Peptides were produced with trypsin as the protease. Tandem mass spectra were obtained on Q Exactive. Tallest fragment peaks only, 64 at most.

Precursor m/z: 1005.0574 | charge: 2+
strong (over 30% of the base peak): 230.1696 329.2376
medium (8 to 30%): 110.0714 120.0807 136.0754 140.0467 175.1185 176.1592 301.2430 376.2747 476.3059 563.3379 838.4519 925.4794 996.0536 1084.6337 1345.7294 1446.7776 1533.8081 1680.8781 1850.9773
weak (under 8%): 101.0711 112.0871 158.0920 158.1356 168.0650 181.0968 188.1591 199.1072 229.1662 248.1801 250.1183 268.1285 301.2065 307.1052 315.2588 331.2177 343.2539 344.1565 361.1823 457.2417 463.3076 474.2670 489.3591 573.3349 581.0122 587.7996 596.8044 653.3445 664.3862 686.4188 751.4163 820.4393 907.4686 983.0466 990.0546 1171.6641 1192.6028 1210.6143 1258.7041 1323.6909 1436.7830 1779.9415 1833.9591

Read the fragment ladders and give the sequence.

The 2+ precursor ion, m/z 1005.0574, has neutral mass 2008.100 Da.

Beginning at water plus a proton (19.018), read the y ions from the C-terminus:
y1 175.1185: +156.1007 = R
y? 361.1823: +186.0638 = maybe W, or A + D, or E + G; order not shown
y? 474.2670: +113.0847 = L/I
y? 573.3349: +99.0679 = V
y? 686.4188: +113.0839 = L/I
y? 1084.6337: +398.2149 = a gap, left open
y? 1171.6641: +87.0304 = S
y? 1258.7041: +87.0400 = S
y? 1345.7294: +87.0253 = S
y? 1446.7776: +101.0482 = T
y? 1533.8081: +87.0305 = S
y? 1680.8781: +147.0700 = F
Last y ion to MH+: 328.23 = V with the terminal +229.16

For the b series, read from the N-terminus and start from a proton (1.007):
b1 329.2376: +328.2303 = V with the terminal +229.16
b2 476.3059: +147.0683 = F
b3 563.3379: +87.0320 = S
b4 664.3862: +101.0483 = T
b5 751.4163: +87.0301 = S
b6 838.4519: +87.0356 = S
b7 925.4794: +87.0275 = S
b? 1210.6143: +285.1349 = maybe E + R, or V + W; order not shown
b? 1323.6909: +113.0766 = L/I
b? 1436.7830: +113.0921 = L/I

Together the steps give [TMT6plex]-VFSTSSS[gap 285.1349]LLVL[gap 186.0638]R, with each open stretch written as its mass. L stands for leucine or isoleucine, which have the same mass.

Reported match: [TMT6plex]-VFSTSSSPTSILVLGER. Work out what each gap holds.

Gap 285.1349 -> PTS (285.132)
Gap 186.0638 -> GE (186.064)
Calculated mass 2008.104 Da; observed 2008.100 Da.

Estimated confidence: very strong, 99%
Peak labels:
mz,ion
112.0871,imm R-NH3
120.0807,imm F
158.0920,y1-NH3
175.1185,y1
181.0968,internal PT-H2O
199.1072,internal PT
230.1696,cleaved tag
301.2430,a1
329.2376,b1
344.1565,y3-NH3
361.1823,y3
457.2417,y4-NH3
474.2670,y4
476.3059,b2
563.3379,b3
573.3349,y5
664.3862,b4
686.4188,y6
751.4163,b5
820.4393,b6-H2O
838.4519,b6
907.4686,b7-H2O
925.4794,b7
996.0536,precursor-H2O^2
1084.6337,y10
1171.6641,y11
1192.6028,b10-H2O
1210.6143,b10
1258.7041,y12
1323.6909,b11
1345.7294,y13
1436.7830,b12
1446.7776,y14
1533.8081,y15
1680.8781,y16